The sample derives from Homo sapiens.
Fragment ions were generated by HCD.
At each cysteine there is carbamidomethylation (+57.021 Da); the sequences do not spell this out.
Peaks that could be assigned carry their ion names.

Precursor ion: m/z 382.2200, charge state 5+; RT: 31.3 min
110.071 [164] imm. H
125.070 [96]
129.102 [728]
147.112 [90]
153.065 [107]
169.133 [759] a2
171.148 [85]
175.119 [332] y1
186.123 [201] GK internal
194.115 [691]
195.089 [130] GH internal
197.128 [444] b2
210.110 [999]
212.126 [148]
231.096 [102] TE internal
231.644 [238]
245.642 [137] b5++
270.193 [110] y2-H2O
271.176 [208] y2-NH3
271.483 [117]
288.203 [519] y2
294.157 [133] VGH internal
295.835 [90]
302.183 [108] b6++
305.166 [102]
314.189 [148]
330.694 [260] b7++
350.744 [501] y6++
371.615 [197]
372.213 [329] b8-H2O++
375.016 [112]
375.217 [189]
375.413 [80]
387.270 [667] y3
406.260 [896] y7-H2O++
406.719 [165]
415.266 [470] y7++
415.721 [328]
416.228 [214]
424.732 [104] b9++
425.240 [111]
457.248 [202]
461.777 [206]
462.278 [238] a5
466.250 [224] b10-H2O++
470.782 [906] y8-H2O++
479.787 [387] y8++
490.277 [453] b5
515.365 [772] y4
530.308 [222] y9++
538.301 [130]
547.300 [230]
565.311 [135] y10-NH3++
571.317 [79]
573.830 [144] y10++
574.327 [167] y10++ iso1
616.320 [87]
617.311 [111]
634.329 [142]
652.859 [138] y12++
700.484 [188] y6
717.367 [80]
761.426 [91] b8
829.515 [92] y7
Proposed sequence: PVVGHLGTSTEEGKKVLR (confidence 0.99)
Mods: none; Calculated mass: 1906.0636 Da; Precursor mass error: +0.0 ppm; Intensity explained: 63%; Source protein: tRNA (guanine-N(7)-)-methyltransferase (METTL1, Q9UBP6); Species: Homo sapiens; Order taken from the database: P1-V2, V3-H5, G13-K14